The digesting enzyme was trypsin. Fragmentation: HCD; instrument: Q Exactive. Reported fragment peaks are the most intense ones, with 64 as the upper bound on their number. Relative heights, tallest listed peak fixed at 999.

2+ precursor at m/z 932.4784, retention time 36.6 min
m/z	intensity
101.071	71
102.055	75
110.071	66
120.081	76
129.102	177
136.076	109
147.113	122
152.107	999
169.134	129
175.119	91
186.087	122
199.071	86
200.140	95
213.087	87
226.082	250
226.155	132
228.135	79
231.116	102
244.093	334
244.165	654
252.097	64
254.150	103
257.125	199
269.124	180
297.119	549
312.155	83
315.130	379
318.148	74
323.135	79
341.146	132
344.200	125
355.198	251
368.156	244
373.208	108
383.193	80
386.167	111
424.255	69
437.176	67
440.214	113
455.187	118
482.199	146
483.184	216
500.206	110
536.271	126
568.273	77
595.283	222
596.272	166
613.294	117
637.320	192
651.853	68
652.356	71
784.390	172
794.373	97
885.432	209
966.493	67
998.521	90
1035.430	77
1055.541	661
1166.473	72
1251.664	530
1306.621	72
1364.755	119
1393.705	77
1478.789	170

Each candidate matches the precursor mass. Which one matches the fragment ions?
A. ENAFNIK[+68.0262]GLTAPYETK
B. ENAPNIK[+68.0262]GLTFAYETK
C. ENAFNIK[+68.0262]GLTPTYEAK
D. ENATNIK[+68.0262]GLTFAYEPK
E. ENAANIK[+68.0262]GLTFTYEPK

Answer E: ENAANIK[+68.0262]GLTFTYEPK. How many b and y ions match? 6 for A, 3 for B, 5 for C, 6 for D and 17 for E.

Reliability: 0.99
Peak labels: 147.11 -> y1 | 244.17 -> y2 | 373.21 -> y3 | 536.27 -> y4 | 637.32 -> y5 | 784.39 -> y6 | 885.43 -> y7 | 998.52 -> y8 | 1055.54 -> y9 | 1251.66 -> y10 | 1364.76 -> y11 | 1478.79 -> y12 | 244.09 -> b2 | 315.13 -> b3 | 386.17 -> b4 | 500.21 -> b5 | 613.29 -> b6 | 129.10 -> y1-H2O | 226.16 -> y2-H2O | 355.20 -> y3-H2O | 226.08 -> b2-H2O | 297.12 -> b3-H2O | 368.16 -> b4-H2O | 482.20 -> b5-H2O | 483.18 -> b5-NH3 | 595.28 -> b6-H2O | 596.27 -> b6-NH3 | 102.06 -> a1 | 186.09 -> internal NA | 200.14 -> internal NI-CO | 228.14 -> internal NI | 254.15 -> internal K[+68.0262]G | 257.13 -> internal NAA | 424.26 -> internal NIK[+68.0262] | 120.08 -> imm F | 136.08 -> imm Y